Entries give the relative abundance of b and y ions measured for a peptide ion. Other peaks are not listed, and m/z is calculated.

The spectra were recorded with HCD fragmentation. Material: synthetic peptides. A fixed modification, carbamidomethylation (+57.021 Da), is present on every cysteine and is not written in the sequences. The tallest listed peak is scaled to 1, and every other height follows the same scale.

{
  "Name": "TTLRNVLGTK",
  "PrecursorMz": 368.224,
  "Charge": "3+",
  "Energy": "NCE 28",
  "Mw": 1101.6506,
  "peaks": {"147.113": [0.33, "y1"],"203.103": [0.13, "b2"],"209.637": [0.02, "y4++"],"248.160": [0.20, "y2"],"293.669": [0.02, "b5++"],"305.182": [0.49, "y3"],"343.203": [0.02, "b6++"],"394.243": [0.10, "y7++"],"418.266": [0.27, "y4"],"428.256": [0.02, "b8++"],"450.785": [1.00, "y8++"],"472.288": [0.03, "b4"],"501.309": [0.84, "y9++"],"517.334": [0.02, "y5"],"586.331": [0.21, "b5"],"631.377": [0.03, "y6"],"685.399": [0.13, "b6"],"855.505": [0.06, "b8"]}
}

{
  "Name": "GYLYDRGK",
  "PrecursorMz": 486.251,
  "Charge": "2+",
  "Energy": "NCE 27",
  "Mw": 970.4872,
  "peaks": {"147.113": [0.01, "y1"],"204.134": [0.01, "y2"],"221.092": [0.39, "b2"],"319.666": [0.03, "y5++"],"334.176": [0.17, "b3"],"360.235": [0.13, "y3"],"376.208": [0.57, "y6++"],"457.740": [0.10, "y7++"],"475.262": [0.24, "y4"],"612.266": [0.01, "b5"],"638.326": [1.00, "y5"],"751.410": [0.71, "y6"],"768.367": [0.02, "b6"],"825.389": [0.02, "b7"]}
}

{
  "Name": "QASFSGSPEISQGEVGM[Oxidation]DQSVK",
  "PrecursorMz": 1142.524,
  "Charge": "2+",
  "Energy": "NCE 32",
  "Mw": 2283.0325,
  "peaks": {"147.113": [0.15, "y1"],"200.103": [0.47, "b2"],"246.181": [0.08, "y2"],"287.135": [0.30, "b3"],"333.213": [0.24, "y3"],"434.203": [0.07, "b4"],"461.272": [0.40, "y4"],"521.235": [0.10, "b5"],"576.299": [0.19, "y5"],"578.257": [0.10, "b6"],"665.289": [0.21, "b7"],"723.334": [0.16, "y6"],"762.342": [0.06, "b8"],"780.356": [0.79, "y7"],"810.383": [0.44, "y15++"],"879.424": [0.51, "y8"],"891.384": [0.09, "b9"],"1008.467": [0.14, "y9"],"1065.488": [0.65, "y10"],"1193.547": [0.26, "y11"],"1280.579": [1.00, "y12"],"1393.663": [0.23, "y13"],"1619.758": [0.73, "y15"],"1763.812": [0.15, "y17"]}
}

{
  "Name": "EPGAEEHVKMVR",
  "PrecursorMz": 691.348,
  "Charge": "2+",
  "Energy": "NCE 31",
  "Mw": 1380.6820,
  "peaks": {"175.119": [0.46, "y1"],"274.187": [0.14, "y2"],"355.161": [0.08, "b4"],"385.229": [0.12, "y6++"],"405.228": [0.38, "y3"],"449.750": [0.16, "y7++"],"484.204": [0.05, "b5"],"514.271": [0.14, "y8++"],"533.323": [0.62, "y4"],"549.790": [0.11, "y9++"],"578.301": [0.60, "y10++"],"613.246": [0.05, "b6"],"626.827": [1.00, "y11++"],"632.391": [0.45, "y5"],"750.305": [0.04, "b7"],"769.450": [0.61, "y6"],"849.374": [0.04, "b8"],"898.493": [0.49, "y7"],"1027.535": [0.33, "y8"],"1098.572": [0.09, "y9"],"1155.594": [0.21, "y10"],"1207.578": [0.06, "b11"]}
}

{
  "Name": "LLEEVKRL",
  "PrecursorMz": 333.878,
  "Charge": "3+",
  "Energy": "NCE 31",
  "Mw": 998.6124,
  "peaks": {"258.187": [0.17, "y4++"],"288.203": [0.29, "y2"],"387.229": [0.25, "y6++"],"416.298": [0.50, "y3"],"443.771": [0.08, "y7++"],"515.366": [0.60, "y4"],"644.409": [1.00, "y5"],"773.452": [0.74, "y6"]}
}

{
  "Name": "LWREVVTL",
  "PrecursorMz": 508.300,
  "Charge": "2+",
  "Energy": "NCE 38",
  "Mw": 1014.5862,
  "peaks": {"132.102": [0.70, "y1"],"233.150": [0.76, "y2"],"293.161": [0.04, "b4++"],"300.171": [0.08, "b2"],"342.695": [0.04, "b5++"],"456.272": [0.21, "b3"],"585.314": [0.51, "b4"],"684.383": [1.00, "b5"],"716.430": [0.11, "y6"],"783.451": [0.63, "b6"],"884.499": [0.16, "b7"],"902.509": [0.12, "y7"]}
}

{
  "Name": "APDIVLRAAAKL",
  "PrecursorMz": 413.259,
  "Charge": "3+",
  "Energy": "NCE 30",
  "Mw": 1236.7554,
  "peaks": {"132.102": [0.34, "y1"],"169.097": [0.25, "b2"],"260.197": [0.20, "y2"],"284.124": [0.15, "b3"],"371.750": [0.10, "y7++"],"418.753": [0.11, "b8++"],"421.285": [0.51, "y8++"],"454.272": [0.11, "b9++"],"477.827": [0.39, "y9++"],"535.340": [1.00, "y10++"],"583.866": [0.30, "y11++"],"629.409": [0.10, "y6"],"742.493": [0.21, "y7"],"836.499": [0.11, "b8"],"841.562": [0.33, "y8"],"907.536": [0.23, "b9"],"954.646": [0.08, "y9"],"1069.673": [0.10, "y10"]}
}

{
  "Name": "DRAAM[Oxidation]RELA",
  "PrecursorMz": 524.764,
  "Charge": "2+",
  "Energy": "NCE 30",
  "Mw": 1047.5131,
  "peaks": {"203.139": [0.04, "y2"],"272.135": [0.06, "b2"],"343.172": [0.02, "b3"],"359.177": [0.07, "b6++"],"414.210": [0.02, "b4"],"423.698": [0.11, "b7++"],"467.250": [1.00, "y8++"],"480.240": [0.11, "b8++"],"488.283": [0.03, "y4"],"561.245": [0.01, "b5"],"635.318": [0.01, "y5"],"706.355": [0.02, "y6"],"777.392": [0.07, "y7"]}
}

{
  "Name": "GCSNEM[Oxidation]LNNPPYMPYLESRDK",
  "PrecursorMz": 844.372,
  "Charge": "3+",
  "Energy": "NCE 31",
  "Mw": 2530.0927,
  "peaks": {"147.113": [0.06, "y1"],"218.059": [0.14, "b2"],"504.261": [0.43, "y8++"],"505.273": [0.12, "y4"],"548.177": [0.02, "b5"],"569.782": [0.13, "y9++"],"634.315": [0.12, "y5"],"695.212": [0.02, "b6"],"699.840": [0.13, "y11++"],"747.400": [0.14, "y6"],"748.366": [1.00, "y12++"],"805.388": [0.09, "y13++"],"862.409": [0.08, "y14++"],"910.463": [0.12, "y7"],"918.951": [0.07, "y15++"],"992.469": [0.10, "y16++"],"1007.516": [0.67, "y8"],"1036.382": [0.10, "b9"],"1056.990": [0.02, "y17++"],"1138.556": [0.11, "y9"],"1157.528": [0.11, "y19++"],"1301.620": [0.04, "y10"],"1398.672": [0.12, "y11"],"1495.725": [0.05, "y12"]}
}

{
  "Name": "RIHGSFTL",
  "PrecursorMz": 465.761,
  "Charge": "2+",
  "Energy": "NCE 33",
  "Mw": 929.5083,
  "peaks": {"132.102": [0.33, "y1"],"232.640": [0.28, "b4++"],"233.150": [0.62, "y2"],"270.192": [0.12, "b2"],"276.156": [1.00, "b5++"],"349.690": [0.31, "b6++"],"380.218": [0.01, "y3"],"400.214": [0.16, "b7++"],"407.251": [0.40, "b3"],"464.273": [0.22, "b4"],"551.305": [0.94, "b5"],"661.330": [0.03, "y6"],"698.373": [0.79, "b6"],"799.421": [0.17, "b7"]}
}